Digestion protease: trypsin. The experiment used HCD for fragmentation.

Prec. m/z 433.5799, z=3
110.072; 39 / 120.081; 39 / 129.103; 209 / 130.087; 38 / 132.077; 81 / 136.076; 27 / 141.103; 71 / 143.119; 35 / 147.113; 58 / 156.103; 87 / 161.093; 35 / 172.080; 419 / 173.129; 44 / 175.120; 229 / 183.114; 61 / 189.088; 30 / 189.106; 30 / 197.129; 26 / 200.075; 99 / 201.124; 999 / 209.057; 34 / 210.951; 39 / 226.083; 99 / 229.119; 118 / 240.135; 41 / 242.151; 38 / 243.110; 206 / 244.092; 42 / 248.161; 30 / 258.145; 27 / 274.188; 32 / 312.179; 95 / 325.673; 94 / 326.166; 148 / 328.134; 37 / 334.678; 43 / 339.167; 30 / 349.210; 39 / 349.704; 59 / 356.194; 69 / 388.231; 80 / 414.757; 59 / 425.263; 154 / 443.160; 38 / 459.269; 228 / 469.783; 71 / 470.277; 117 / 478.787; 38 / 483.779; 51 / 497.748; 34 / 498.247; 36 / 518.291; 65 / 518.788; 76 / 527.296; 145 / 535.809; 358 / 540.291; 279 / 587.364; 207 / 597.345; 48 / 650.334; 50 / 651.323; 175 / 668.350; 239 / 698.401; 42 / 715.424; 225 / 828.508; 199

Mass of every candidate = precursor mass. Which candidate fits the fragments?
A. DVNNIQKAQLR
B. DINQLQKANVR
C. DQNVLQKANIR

Answer: B, DINQLQKANVR.

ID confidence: 99%
Peak assignments:
  201.124 a2
  535.809 y9++
  175.120 y1
  459.269 y4
  715.424 y6
  587.364 y5
  243.110 int. NQ
  828.508 y7
  527.296 y9-NH3++
  229.119 b2
  470.277 y8-NH3++
  388.231 y3
  356.194 int. INQ
  349.704 y6-NH3++
  414.757 y7++
  698.401 y6-NH3
  478.787 y8++
  242.151 int. QL
  274.188 y2